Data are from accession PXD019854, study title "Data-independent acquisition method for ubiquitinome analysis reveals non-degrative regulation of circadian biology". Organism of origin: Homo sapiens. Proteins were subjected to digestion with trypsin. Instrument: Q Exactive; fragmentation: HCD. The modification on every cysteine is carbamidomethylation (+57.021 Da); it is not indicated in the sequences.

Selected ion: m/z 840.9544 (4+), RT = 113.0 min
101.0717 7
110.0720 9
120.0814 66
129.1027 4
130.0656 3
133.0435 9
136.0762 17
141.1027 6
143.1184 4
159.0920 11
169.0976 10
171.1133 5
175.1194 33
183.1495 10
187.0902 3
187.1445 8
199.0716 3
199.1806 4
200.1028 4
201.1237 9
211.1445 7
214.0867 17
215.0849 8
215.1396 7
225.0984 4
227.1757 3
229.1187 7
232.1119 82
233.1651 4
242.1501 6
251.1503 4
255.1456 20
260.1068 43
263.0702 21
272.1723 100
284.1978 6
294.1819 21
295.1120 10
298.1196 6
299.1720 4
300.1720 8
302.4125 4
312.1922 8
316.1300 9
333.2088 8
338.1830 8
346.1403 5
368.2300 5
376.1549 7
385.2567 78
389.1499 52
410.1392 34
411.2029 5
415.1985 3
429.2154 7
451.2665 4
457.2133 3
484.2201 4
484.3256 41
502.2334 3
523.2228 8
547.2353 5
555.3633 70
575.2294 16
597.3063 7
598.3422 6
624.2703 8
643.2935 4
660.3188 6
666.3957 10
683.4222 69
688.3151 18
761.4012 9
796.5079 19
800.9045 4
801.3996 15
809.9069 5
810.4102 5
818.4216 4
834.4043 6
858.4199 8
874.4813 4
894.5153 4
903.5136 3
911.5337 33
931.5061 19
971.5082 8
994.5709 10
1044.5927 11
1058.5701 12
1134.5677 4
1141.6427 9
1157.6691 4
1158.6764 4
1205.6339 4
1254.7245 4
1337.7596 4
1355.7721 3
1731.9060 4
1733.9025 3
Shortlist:
1. CVEWLLGLYFLSHIPITLFM(+15.99)DLQAVLPR, 99%
Mods: oxidation on M20; Formula: C160H246N36O39S2; Backbone bonds with an ion: 20 of 27; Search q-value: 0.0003; Protein match: Sigma intracellular receptor 2 (TMEM97, Q5BJF2); Species: Homo sapiens; Measured neutral mass: 3359.788 Da; Order taken from the database: C1-V2, F10-H13, P15-L18
Peak labels: y2 272.1723, a2 232.1119, y3 385.2567, y5 555.3633, y6 683.4222, immonium F 120.0814, b3 389.1499, b2 260.1068, y4 484.3256, internal FM(+15.99)D 410.1392, y1 175.1194, y8 911.5337, internal PIT-H2O 294.1819, internal M(+15.99)D 263.0702, y2-NH3 255.1456, y7 796.5079, b5 688.3151, immonium Y 136.0762, b4 575.2294, b6 801.3996, y9 1058.5701, immonium W 159.0920, y9-CH4SO 994.5709, y6-NH3 666.3957, internal IP-CO 183.1495, internal FM(+15.99) 295.1120, y10-CH4SO 1141.6427, internal EW 316.1300, immonium H 110.0720, a1 133.0435, internal LS 201.1237, b7 858.4199, internal LFM(+15.99)D 523.2228, internal IT-CO 187.1445, internal PIT 312.1922, b8 971.5082, internal LSH 338.1830, internal WL 300.1720, internal IT 215.1396, internal M(+15.99)DL 376.1549, immonium Q 101.0717, internal IP 211.1445, internal EWL 429.2154, internal VE 229.1187, a5 660.3188, internal EW-H2O 298.1196, internal LLG 284.1978, internal LQ 242.1501, b13++ isotope 810.4102, a4 547.2353, internal EWL-H2O 411.2029, y3-NH3 368.2300, internal LG 171.1133, b13++ 809.9069, internal QA 200.1028, internal QAV 299.1720, y8-NH3 894.5153, internal HI 251.1503, y10 1205.6339, internal LSHI 451.2665, b14 1731.9060, b13-H2O++ 800.9045, internal SH 225.0984, b9 1134.5677, internal LL-CO 199.1806, internal LG-CO 143.1184, y11-CH4SO 1254.7245, y12-CH4SO 1355.7721, internal LL 227.1757, internal VEW 415.1985